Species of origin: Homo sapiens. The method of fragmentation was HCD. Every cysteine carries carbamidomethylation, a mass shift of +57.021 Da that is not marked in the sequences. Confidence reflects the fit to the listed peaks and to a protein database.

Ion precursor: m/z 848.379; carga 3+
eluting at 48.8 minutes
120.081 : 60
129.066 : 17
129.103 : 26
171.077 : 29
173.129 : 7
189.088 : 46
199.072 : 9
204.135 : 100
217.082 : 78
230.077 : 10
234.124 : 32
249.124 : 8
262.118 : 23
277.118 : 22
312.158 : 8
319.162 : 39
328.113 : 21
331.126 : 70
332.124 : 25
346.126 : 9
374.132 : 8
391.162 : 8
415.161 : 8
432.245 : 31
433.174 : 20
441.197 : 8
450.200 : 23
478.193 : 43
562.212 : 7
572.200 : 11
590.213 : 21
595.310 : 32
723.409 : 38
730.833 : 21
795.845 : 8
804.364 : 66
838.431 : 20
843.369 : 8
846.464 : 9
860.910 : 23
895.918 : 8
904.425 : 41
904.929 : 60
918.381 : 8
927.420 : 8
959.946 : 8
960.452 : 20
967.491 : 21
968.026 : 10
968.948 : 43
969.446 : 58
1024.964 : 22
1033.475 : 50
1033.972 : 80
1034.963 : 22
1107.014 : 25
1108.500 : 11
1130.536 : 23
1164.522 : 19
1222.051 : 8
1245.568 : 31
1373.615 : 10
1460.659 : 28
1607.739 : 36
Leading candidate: TDNFEESIFSQDYEDKYLDGK (prob. 0.99)
Modified residues: none | Molecular formula: C112H159N25O43 | Calculated monoisotopic mass: 2542.1024 Da | Source protein: Mimecan (OGN, P20774) | Position in protein: 35-55 | Measured neutral mass: 2542.115 Da | Order taken from the database: T1-D2, G20-K21
Fragment assignments: 120.081 = F immonium; 129.103 = y1-H2O; 189.088 = a2; 199.072 = b2-H2O; 204.135 = y2; 217.082 = b2; 230.077 = internal-DN; 234.124 = internal-NF-CO; 249.124 = internal-FE-CO; 262.118 = internal-NF; 277.118 = internal-FE; 319.162 = y3; 328.113 = internal-EES-H2O; 331.126 = b3; 346.126 = internal-EES; 391.162 = internal-NFE; 432.245 = y4; 450.200 = a4; 478.193 = b4; 590.213 = b5-NH3; 595.310 = y5; 723.409 = y6; 730.833 = y12^2; 795.845 = y13-NH3^2; 804.364 = y13^2; 838.431 = y7; 860.910 = y14^2; 895.918 = y15-NH3^2; 904.425 = y15^2; 904.929 = y15^2+i; 918.381 = b8-H2O; 959.946 = y16-H2O^2; 967.491 = y8; 968.948 = y16^2; 969.446 = y16^2+i; 1024.964 = y17-NH3^2; 1033.475 = y17^2; 1033.972 = y17^2+i; 1107.014 = y18^2; 1130.536 = y9; 1245.568 = y10; 1373.615 = y11; 1460.659 = y12; 1607.739 = y13